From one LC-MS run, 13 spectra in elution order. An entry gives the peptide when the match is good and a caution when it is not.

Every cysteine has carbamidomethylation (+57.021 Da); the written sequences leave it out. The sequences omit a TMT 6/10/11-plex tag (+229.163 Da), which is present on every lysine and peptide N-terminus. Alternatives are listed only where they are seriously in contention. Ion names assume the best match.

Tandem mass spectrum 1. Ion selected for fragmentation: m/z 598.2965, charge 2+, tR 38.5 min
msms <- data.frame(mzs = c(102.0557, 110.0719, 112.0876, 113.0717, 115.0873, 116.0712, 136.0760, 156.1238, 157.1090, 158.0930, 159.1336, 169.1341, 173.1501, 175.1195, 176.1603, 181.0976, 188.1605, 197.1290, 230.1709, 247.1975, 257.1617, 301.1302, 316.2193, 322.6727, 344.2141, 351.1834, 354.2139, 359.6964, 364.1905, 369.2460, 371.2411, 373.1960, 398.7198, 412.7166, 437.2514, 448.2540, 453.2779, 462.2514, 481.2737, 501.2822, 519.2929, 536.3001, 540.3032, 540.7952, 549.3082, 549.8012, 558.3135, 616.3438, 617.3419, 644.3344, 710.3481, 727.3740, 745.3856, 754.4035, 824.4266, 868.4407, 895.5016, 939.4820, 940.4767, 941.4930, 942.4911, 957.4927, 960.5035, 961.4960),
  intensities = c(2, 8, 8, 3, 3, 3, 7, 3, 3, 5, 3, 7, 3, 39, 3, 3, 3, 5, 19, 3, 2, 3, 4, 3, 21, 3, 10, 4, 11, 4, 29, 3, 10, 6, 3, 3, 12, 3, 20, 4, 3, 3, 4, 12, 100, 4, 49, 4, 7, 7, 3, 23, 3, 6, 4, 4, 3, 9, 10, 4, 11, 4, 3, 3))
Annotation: 175.12 y1 +R, 371.24 y3 +PV, 344.21 b1 +N, 481.27 b2 +H, 644.33 b3 +Y, 157.11 y1-18, 158.09 y1-17, 257.16 y2-17, 354.21 y3-17, 617.34 y5-98, 754.40 y6-98, 727.37 b4-98, 364.19 b4-98^2, 824.43 b5-98, 412.72 b5-98^2, 462.25 b6-98^2, 316.22 a1, 453.28 a2, 616.34 a3, 549.31 parent-98^2, 169.13 int. PV-28, 197.13 int. PV, 301.13 int. HY, 110.07 imm. H, 112.09 imm. R-17, 136.08 imm. Y, 230.17 tag ion
ID: NHYT[Phospho]PVR
Posterior probability: 0.99

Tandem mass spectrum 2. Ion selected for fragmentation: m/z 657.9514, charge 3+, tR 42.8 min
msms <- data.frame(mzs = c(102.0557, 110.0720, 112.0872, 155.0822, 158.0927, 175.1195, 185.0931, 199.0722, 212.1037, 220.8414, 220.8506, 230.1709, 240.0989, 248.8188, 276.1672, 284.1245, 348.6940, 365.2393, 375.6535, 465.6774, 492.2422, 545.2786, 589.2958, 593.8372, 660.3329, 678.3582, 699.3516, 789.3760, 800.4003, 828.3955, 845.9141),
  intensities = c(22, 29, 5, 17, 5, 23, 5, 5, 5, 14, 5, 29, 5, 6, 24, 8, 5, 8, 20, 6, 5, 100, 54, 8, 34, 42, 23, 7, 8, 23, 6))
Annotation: 175.12 y1 +R, 276.17 y2 +T, 492.24 y4 +SE, 589.30 y5 +P, 660.33 y6 +A, 789.38 y7 +E, 545.28 b3 +EAD, 699.35 b5 +PG, 828.40 b6 +E, 158.09 y1-17, 800.40 a6, 155.08 int. PG, 185.09 int. PS, 284.12 int. ADP, 102.06 imm. E, 112.09 imm. R-17, 230.17 tag ion
ID: EADPGETSS[Phospho]EAPSETR
Posterior probability: 0.45
Other contenders: EADPGETS[Phospho]SEAPSETR [0.35]; EADPGET[Phospho]SSEAPSETR [0.20]
Too few site-determining ions to place the modification firmly.

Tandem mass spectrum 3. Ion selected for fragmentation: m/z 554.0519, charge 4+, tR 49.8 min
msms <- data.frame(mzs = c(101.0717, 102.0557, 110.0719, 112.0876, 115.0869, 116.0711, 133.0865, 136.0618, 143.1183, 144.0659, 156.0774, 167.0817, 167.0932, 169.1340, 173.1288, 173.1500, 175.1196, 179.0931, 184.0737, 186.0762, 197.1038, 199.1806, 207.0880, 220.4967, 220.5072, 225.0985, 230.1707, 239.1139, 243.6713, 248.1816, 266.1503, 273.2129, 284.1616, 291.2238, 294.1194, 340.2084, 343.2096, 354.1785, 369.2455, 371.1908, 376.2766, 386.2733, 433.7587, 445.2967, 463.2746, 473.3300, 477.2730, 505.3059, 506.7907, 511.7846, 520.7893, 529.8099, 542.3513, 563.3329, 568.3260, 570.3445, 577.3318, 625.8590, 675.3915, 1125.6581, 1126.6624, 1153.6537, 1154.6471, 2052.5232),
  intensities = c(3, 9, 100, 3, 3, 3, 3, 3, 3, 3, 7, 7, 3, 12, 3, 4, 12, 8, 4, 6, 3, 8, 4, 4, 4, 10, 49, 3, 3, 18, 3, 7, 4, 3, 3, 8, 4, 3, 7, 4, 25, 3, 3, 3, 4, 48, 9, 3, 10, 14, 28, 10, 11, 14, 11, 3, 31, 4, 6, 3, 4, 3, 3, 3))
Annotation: 376.28 y1 +K, 473.33 y2 +P, 386.27 b1 +R, 433.76 b6^2, 477.27 b7^2 +S, 520.79 b8^2 +S, 1153.65 b9 +L, 577.33 b9^2, 625.86 b10^2 +P, 675.39 b11^2 +V, 542.35 y3-98, 340.21 y4-98^2, 511.78 b8-18^2, 568.33 b9-18^2, 1125.66 a9, 197.10 int. SH-28, 207.09 int. SH-18, 225.10 int. SH, 266.15 int. PPA, 284.16 int. PVS, 101.07 imm. Q, 110.07 imm. H, 112.09 imm. R-17, 230.17 tag ion, 1126.66 a9 isotope, 1154.65 b9 isotope
ID: RPPASQSSLPVSHS[Phospho]PK
Posterior probability: 0.99

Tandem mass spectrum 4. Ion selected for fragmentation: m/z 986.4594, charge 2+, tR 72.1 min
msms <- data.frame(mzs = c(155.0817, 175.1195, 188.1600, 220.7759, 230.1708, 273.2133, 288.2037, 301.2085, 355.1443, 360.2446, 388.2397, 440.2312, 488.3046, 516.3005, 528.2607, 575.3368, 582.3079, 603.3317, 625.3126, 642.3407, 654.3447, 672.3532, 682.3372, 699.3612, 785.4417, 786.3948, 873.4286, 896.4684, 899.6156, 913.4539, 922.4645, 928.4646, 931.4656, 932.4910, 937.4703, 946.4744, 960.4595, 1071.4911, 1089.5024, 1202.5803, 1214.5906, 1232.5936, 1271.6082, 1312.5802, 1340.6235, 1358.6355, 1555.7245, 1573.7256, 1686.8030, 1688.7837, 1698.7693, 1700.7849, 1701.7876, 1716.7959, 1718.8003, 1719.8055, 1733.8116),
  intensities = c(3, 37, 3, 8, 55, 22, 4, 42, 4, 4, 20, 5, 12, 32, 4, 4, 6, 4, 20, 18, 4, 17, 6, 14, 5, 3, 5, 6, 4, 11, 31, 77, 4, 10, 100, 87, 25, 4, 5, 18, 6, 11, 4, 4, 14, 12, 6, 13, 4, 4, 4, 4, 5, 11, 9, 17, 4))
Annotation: 175.12 y1 +R, 288.20 y2 +I, 642.34 y5 +PPC, 699.36 y6 +G, 786.39 y7 +S, 873.43 y8 +S, 960.46 y9 +S, 1089.50 y10 +E, 1202.58 y11 +L, 301.21 b1 +A, 388.24 b2 +S, 516.30 b3 +Q, 603.33 b4 +S, 528.26 y4-17, 625.31 y5-17, 682.34 y6-17, 1071.49 y10-18, 1271.61 y12-98, 1358.64 y13-98, 1573.73 y15-98, 672.35 b5-98, 785.44 b6-98, 1232.59 b11-98, 273.21 a1, 360.24 a2, 488.30 a3, 575.34 a4, 937.47 parent-98^2, 155.08 int. GP, 355.14 int. PPC, 230.17 tag ion
ID: ASQSS[Phospho]LESSSGPPCIR
Posterior probability: 0.99

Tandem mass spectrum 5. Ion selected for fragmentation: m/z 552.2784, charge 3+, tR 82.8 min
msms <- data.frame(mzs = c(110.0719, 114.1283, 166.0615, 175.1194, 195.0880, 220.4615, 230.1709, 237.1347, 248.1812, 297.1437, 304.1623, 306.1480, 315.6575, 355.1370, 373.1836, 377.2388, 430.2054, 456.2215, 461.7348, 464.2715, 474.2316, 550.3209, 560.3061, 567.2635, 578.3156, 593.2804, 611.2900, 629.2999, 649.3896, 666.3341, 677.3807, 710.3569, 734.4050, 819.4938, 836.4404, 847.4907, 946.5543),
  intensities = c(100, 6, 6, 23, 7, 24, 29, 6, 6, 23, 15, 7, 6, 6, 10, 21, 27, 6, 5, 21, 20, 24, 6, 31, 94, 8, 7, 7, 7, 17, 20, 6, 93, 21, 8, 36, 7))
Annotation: 175.12 y1 +R, 304.16 y2 +E, 355.14 y5^2 +HTS[Phospho], 377.24 b1 +F, 464.27 b2 +S, 578.32 b3 +N, 677.38 b4 +V, 734.41 b5 +G, 847.49 b6 +L, 946.55 b7 +V, 373.18 y3-98, 474.23 y4-98, 611.29 y5-98, 306.15 y5-98^2, 710.36 y6-98, 560.31 b3-18, 550.32 a3, 649.39 a4, 819.49 a6, 237.13 int. VH, 110.07 imm. H, 230.17 tag ion
ID: FSNVGLVHTS[Phospho]ER
Posterior probability: 0.95

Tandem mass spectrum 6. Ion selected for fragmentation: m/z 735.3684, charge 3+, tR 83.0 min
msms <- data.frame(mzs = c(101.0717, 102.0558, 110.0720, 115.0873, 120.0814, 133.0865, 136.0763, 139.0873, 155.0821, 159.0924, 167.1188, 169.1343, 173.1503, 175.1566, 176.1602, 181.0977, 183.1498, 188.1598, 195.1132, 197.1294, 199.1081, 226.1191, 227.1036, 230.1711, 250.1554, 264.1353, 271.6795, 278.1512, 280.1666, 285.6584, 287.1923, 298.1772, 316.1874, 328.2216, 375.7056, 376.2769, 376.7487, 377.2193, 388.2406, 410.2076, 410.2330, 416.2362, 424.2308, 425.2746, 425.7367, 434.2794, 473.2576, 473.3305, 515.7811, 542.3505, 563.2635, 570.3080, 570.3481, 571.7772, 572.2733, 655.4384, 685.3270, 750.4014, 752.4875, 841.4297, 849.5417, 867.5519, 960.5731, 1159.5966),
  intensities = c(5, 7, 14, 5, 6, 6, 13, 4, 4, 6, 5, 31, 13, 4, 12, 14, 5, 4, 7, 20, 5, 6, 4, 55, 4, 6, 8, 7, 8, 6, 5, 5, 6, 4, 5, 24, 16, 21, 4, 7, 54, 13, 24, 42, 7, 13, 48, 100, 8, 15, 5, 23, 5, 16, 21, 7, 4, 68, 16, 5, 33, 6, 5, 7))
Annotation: 376.28 y1 +K, 473.33 y2 +P, 425.74 y5^2 +PLS[Phospho], 287.19 b1 +G, 416.24 b2 +E, 473.26 b3 +G, 570.31 b4 +P, 542.35 y3-98, 271.68 y3-98^2, 655.44 y4-98, 328.22 y4-98^2, 752.49 y5-98, 376.75 y5-98^2, 849.54 y6-98, 425.27 y6-98^2, 750.40 b6-98, 1159.60 b10-98, 388.24 a2, 155.08 int. GP, 167.12 int. PP-28, 195.11 int. PP, 226.12 int. QP, 410.21 int. PPSQ, 101.07 imm. Q, 102.06 imm. E, 230.17 tag ion
ID: GEGPPT[Phospho]PPSQPPLS[Phospho]PK
Posterior probability: 0.99

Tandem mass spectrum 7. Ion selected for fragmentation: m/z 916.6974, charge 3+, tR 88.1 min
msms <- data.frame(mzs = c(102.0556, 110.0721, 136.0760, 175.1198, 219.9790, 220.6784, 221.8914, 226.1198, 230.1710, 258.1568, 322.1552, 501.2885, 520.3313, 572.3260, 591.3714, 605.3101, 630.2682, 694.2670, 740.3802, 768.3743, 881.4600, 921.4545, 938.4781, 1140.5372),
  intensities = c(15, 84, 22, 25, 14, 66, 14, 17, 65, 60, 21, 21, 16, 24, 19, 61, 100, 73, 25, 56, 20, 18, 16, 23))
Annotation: 175.12 y1 +R, 322.16 y2 +M[Oxidation], 694.27 y5 +PCD, 605.31 b4, 768.37 b5 +Y, 881.46 b6 +L, 938.48 b7 +G, 1140.54 b9 +SD, 258.16 y2-64, 630.27 y5-64, 921.45 b7-17, 740.38 a5, 102.06 imm. E, 136.08 imm. Y, 230.17 tag ion
ID: SNSSYLGSDEM[Oxidation]GS[Phospho]GDELPCDM[Oxidation]R
Posterior probability: 0.85
Other contenders: anything else [0.15]

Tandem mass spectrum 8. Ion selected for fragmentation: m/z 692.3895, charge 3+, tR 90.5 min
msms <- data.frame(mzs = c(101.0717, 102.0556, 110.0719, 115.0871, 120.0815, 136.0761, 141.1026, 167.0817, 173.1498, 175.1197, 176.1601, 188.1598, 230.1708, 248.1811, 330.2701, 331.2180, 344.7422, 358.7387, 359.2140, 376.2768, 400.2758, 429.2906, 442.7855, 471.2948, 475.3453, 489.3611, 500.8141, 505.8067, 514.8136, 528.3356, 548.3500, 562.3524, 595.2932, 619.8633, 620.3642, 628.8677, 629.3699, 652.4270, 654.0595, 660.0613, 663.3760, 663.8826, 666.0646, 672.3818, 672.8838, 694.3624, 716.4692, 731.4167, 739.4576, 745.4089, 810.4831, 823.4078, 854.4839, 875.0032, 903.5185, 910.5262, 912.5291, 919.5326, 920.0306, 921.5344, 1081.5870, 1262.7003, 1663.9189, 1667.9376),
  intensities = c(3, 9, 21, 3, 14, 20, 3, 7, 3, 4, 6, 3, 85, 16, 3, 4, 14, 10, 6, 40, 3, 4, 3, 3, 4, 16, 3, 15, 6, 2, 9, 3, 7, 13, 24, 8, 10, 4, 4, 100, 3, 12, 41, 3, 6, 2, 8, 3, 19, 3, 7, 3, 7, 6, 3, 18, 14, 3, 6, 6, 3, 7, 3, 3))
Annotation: 376.28 y1 +K, 489.36 y2 +L, 652.43 y3 +Y, 739.46 y4 +S, 854.48 y5 +D, 359.21 b1 +E, 716.47 b2 +K, 358.74 b2^2, 442.79 b4^2 +PA, 471.29 b5^2 +G, 505.81 b6-98^2, 562.35 b7-98^2, 619.86 b8-98^2, 663.38 b9-98^2, 331.22 a1, 102.06 imm. E, 136.08 imm. Y, 230.17 tag ion
ID: EKPAGS[Phospho]IDSYLK
Posterior probability: 0.99

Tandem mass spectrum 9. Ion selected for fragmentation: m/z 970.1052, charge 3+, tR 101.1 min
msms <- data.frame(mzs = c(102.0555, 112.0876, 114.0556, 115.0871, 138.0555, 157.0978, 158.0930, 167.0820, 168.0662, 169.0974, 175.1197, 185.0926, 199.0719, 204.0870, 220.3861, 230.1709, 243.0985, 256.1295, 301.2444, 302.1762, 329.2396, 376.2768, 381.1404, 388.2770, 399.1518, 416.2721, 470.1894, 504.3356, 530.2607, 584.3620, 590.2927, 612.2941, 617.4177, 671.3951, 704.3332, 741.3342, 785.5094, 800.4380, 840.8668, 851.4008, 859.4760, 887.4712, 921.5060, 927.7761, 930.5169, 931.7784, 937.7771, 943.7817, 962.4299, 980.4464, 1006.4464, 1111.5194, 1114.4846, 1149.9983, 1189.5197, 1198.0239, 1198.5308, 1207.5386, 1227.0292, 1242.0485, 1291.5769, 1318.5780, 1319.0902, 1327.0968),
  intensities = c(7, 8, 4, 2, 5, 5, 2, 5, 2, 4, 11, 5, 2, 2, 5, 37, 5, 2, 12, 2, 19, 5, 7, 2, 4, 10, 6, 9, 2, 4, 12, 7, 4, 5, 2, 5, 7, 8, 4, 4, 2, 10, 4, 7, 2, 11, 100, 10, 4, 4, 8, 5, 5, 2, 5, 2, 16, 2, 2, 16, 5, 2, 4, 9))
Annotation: 175.12 y1 +R, 590.29 y6, 704.33 y7 +N, 851.40 y8 +F, 980.45 y9 +E, 612.29 y11^2 +SR, 741.33 y13^2 +EE, 329.24 b1 +V, 416.27 b2 +S, 584.36 b4 +PA, 671.40 b5 +S, 800.44 b6 +E, 887.47 b7 +S, 158.09 y1-17, 962.43 y9-18, 1198.02 y22-98^2, 301.24 a1, 388.28 a2, 859.48 a7, 256.13 int. SPA, 102.06 imm. E, 112.09 imm. R-17, 230.17 tag ion
ID: VSPASESPFS[Phospho]EEESREFNPSSSGR
Posterior probability: 0.90

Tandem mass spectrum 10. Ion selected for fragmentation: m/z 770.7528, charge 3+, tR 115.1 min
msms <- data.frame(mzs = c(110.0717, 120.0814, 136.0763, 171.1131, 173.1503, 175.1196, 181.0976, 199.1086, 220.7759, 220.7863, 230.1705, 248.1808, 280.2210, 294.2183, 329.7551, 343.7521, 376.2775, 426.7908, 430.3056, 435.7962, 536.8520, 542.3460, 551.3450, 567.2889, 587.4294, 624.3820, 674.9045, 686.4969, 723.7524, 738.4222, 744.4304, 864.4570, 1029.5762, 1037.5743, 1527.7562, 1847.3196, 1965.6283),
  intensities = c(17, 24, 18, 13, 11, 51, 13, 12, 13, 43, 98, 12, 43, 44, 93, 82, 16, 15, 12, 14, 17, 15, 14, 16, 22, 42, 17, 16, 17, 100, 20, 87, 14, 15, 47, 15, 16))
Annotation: 175.12 y1 +R, 567.29 y4 +TYQ, 864.46 y7 +PTV, 587.43 b1 +K, 294.22 b1^2, 686.50 b2 +V, 343.75 b2^2, 435.80 b4^2 +PS, 426.79 b4-18^2, 624.38 b7-98^2, 674.90 b8-98^2, 120.08 imm. F, 136.08 imm. Y, 230.17 tag ion
ID: KVPSFT[Phospho]FTPTVTYQR
Posterior probability: 0.40
Other contenders: KVPS[Phospho]FTFTPTVTYQR [0.35]; KVPSFTFT[Phospho]PTVTYQR [0.20]
Too few site-determining ions to place the modification firmly.

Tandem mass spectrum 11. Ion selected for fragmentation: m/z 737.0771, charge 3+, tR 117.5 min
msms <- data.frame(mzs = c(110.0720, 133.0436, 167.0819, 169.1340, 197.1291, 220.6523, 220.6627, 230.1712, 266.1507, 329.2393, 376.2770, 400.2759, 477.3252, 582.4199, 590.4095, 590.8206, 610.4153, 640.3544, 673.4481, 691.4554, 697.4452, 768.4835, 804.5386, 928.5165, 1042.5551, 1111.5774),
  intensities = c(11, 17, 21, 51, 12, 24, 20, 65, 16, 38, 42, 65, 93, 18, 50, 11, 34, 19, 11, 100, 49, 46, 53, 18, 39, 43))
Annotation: 376.28 y1 +K, 477.33 y2 +T, 590.41 y3 +L, 691.46 y4 +T, 804.54 y5 +L, 329.24 b1 +V, 400.28 b2 +A, 610.42 b4 +PL, 697.45 b5 +S, 768.48 b6 +A, 928.52 b7 +C, 1042.56 b8 +N, 673.45 y4-18, 1111.58 b9-98, 582.42 a4, 169.13 int. PV-28, 197.13 int. PV, 133.04 imm. C(cam), 230.17 tag ion
ID: VAPLSACNS[Phospho]PVLTLTK
Posterior probability: 0.99

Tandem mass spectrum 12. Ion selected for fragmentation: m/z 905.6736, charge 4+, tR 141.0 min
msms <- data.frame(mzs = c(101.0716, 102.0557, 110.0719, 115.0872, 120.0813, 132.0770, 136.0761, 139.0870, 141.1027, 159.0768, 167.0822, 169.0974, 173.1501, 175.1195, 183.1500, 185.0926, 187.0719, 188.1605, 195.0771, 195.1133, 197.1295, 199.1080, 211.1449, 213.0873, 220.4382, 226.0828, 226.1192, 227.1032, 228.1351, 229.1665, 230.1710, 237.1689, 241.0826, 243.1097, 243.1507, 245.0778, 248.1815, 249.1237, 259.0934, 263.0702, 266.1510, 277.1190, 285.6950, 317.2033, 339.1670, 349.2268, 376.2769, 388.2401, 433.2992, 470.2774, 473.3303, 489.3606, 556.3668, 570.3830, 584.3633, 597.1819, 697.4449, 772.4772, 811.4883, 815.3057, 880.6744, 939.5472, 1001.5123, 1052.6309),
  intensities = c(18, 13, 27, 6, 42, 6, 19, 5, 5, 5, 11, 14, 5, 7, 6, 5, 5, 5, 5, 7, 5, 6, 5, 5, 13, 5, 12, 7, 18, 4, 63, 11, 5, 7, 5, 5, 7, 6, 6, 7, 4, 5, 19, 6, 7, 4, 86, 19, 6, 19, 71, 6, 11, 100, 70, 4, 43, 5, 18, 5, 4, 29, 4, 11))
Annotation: 376.28 y1 +K, 473.33 y2 +P, 237.17 y2^2, 570.38 y3 +P, 285.70 y3^2, 317.20 b1 +S, 388.24 b2 +A, 584.36 b4 +PV, 697.44 b5 +L, 811.49 b6 +N, 939.55 b7 +Q, 1052.63 b8 +I, 556.37 a4, 141.10 int. AP-28, 159.08 int. EG-28, 169.10 int. AP, 183.15 int. LP-28, 187.07 int. EG, 195.11 int. PP, 197.13 int. PV, 211.14 int. LP, 228.14 int. LN, 241.08 int. EE-18, 243.11 int. NQ, 245.08 int. DE, 249.12 int. FE-28, 259.09 int. EE, 263.07 int. DM[Oxidation], 277.12 int. FE, 101.07 imm. Q, 102.06 imm. E, 120.08 imm. F, 230.17 tag ion
ID: SAPVLNQIFEEGES[Phospho]DDEFDM[Oxidation]DENLPPK
Posterior probability: 0.90

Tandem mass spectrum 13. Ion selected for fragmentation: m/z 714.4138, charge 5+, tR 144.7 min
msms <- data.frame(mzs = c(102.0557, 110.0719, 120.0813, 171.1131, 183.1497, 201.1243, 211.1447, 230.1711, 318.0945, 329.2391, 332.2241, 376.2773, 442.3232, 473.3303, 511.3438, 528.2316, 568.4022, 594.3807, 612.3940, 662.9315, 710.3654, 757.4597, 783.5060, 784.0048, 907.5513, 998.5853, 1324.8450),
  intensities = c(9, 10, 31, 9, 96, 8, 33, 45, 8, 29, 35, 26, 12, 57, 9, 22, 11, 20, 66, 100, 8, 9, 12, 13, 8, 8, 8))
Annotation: 376.28 y1 +K, 473.33 y2 +P, 757.46 y4 +HF, 1324.85 y7 +PIK, 662.93 y7^2, 783.51 y10^2 +GAI, 998.59 y14^2, 329.24 b1 +V, 442.32 b2 +I, 710.37 b4 +S[Phospho]T, 511.34 b3-98, 612.39 b4-98, 907.55 b7-98, 171.11 int. IG, 183.15 int. PI-28, 201.12 int. IS, 211.14 int. PI, 318.09 int. SDD, 528.23 int. PISDD, 568.40 int. PIK, 110.07 imm. H, 120.08 imm. F, 230.17 tag ion, 784.00 y10^2 isotope
ID: VIS[Phospho]TPPTPIFPISDDIGAIPIKHFPK
Posterior probability: 0.60
Other contenders: VIST[Phospho]PPTPIFPISDDIGAIPIKHFPK [0.30]
Too few site-determining ions to place the modification firmly.

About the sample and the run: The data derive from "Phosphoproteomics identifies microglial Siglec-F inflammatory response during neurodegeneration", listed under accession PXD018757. Sampled organism(s): Mus musculus. Recorded for this sample: method: TMT labelled, phosphopeptide enrichment, LC-MS/MS. Enzymatic digestion was performed using trypsin. How were the ions fragmented? By HCD.